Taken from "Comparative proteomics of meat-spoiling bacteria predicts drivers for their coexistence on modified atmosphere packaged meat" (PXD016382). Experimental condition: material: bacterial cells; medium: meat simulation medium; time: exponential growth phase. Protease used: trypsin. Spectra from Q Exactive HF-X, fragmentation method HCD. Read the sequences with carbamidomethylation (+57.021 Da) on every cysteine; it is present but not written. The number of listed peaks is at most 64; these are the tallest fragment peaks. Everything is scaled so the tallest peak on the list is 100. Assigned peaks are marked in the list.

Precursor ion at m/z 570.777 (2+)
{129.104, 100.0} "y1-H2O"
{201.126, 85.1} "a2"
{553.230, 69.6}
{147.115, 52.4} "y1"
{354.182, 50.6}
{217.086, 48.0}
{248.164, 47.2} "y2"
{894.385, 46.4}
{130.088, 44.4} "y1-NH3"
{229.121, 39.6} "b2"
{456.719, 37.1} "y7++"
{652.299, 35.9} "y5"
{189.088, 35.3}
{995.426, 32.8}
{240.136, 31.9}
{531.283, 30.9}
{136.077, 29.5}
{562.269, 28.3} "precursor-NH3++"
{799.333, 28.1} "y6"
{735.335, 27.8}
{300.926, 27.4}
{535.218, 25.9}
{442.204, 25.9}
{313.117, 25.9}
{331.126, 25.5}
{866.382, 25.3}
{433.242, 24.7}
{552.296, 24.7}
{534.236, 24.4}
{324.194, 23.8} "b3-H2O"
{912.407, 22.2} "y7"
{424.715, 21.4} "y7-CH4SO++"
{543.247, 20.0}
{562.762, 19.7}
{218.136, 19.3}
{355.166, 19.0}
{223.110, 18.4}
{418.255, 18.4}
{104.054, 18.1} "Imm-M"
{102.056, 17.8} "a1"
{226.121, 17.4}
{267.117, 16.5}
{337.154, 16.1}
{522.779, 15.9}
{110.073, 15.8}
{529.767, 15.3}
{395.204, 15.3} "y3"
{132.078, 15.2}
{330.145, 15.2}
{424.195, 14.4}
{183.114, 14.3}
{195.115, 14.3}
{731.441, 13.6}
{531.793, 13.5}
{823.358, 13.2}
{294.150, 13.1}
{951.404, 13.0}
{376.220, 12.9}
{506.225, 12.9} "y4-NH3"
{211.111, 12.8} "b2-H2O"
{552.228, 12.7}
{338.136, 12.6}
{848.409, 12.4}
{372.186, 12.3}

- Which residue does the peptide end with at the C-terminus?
  K, that is, lysine.

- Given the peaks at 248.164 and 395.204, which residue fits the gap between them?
  Between the peaks lies a gap of 147.040, matching methionine (M) with oxidation, for which the residue mass is 147.035.

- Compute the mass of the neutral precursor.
  Result 1139.539 Da; calc: (m/z − 1.00728) × 2.

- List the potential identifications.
  EVIM(+15.99)EQM(+15.99)TK
Confidence: secure

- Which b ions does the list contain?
  b2.

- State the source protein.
  Cupin domain-containing protein (RAK27_04110, A0AAW9JML8, Carnobacterium maltaromaticum), residues 15 to 23.

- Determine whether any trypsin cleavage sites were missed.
  Zero.

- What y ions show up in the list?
  y1, y2, y3, y5, y6 and y7.